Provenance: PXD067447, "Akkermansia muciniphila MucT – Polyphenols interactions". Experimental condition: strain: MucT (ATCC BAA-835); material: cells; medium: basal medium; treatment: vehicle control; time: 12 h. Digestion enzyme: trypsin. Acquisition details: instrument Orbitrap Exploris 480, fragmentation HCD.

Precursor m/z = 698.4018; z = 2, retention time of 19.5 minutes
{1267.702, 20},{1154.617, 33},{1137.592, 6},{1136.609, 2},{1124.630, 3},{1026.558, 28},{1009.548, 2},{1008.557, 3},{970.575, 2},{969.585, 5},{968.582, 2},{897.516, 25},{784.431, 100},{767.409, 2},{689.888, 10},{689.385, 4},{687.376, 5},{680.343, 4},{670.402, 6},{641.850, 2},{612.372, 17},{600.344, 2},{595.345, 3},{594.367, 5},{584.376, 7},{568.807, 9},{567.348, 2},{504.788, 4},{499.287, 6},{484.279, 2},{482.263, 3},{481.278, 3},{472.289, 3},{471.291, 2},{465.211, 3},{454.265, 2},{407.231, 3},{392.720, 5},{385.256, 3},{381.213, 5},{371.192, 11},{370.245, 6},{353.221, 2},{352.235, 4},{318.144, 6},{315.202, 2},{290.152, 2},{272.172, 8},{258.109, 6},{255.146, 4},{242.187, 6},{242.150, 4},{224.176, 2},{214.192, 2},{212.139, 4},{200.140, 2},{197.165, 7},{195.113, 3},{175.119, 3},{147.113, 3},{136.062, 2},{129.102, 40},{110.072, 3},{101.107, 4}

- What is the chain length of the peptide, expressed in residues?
  Its length is 12 residues.

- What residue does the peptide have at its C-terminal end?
  Arginine, symbol R.

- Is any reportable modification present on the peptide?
  No modification to report.

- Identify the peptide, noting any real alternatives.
  KLQELPSQSLPR
Probability correct: 0.99

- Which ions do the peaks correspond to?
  {"101.107": "a1", "175.119": "y1", "214.192": "a2", "224.176": "b2-H2O", "242.150": "LQ internal", "242.187": "b2", "255.146": "y2-NH3", "258.109": "QE internal", "272.172": "y2", "352.235": "b3-H2O", "353.221": "b3-NH3", "370.245": "b3", "371.192": "LQE internal", "385.256": "y3", "392.720": "y7 2+", "471.291": "a4", "472.289": "y4", "481.278": "b4-H2O", "482.263": "b4-NH3", "484.279": "LQEL internal", "499.287": "b4", "568.807": "y10-H2O 2+", "584.376": "a5", "594.367": "b5-H2O", "595.345": "b5-NH3", "600.344": "y5", "612.372": "b5", "687.376": "y6", "689.888": "prec-NH3 2+", "767.409": "y7-NH3", "784.431": "y7", "897.516": "y8", "1008.557": "y9-H2O", "1026.558": "y9", "1124.630": "b10", "1136.609": "y10-H2O", "1137.592": "y10-NH3", "1154.617": "y10", "1267.702": "y11"}

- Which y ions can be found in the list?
  y1, y2, y3, y4, y5, y6, y7, y8, y9, y10 and y11.

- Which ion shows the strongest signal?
  The ion y7 gives the peak at m/z 784.431; it corresponds to the last 7 residues (PSQSLPR), charge 1+.

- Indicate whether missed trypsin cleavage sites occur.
  Yes, 1: after K1.

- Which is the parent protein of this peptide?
  DNA repair protein RadC (Amuc_1231, B2URH1), residues 5 to 16.